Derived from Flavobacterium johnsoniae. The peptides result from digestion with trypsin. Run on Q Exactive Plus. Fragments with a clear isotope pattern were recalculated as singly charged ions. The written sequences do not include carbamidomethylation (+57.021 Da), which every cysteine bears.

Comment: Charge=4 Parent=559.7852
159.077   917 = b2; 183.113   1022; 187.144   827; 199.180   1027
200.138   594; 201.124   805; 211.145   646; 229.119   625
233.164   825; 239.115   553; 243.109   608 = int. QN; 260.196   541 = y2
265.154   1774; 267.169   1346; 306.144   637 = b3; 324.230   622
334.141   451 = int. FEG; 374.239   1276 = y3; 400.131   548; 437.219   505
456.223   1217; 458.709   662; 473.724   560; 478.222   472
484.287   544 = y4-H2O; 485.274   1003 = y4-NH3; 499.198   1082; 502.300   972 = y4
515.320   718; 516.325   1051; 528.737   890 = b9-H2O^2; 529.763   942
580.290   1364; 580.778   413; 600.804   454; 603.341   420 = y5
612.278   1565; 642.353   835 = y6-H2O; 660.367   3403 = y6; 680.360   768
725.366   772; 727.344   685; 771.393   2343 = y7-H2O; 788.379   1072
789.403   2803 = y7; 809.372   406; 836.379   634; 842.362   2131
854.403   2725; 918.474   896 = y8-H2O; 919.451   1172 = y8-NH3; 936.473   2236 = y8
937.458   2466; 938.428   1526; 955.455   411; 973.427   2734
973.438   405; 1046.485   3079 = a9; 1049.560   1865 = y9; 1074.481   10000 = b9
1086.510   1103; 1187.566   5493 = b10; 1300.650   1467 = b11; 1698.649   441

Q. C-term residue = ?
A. The residue is lysine (K).

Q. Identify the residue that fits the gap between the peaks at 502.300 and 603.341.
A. The gap equals 101.041 and corresponds to threonine (T), which has a residue mass of 101.048.

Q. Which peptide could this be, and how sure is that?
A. TGFAHFFEHLLFEGTQNIK
Confidence: firm, 99%

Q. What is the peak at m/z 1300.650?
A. mz=1300.650; ion=b11; description=the first 11 residues (TGFAHFFEHLL), charge 1+

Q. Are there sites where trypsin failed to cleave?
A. No site was missed.

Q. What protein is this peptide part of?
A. Peptidase M16 (BKM63_08695, A0A1J7BW99), residues 65 to 83; it is shared, with other genes numbering 1.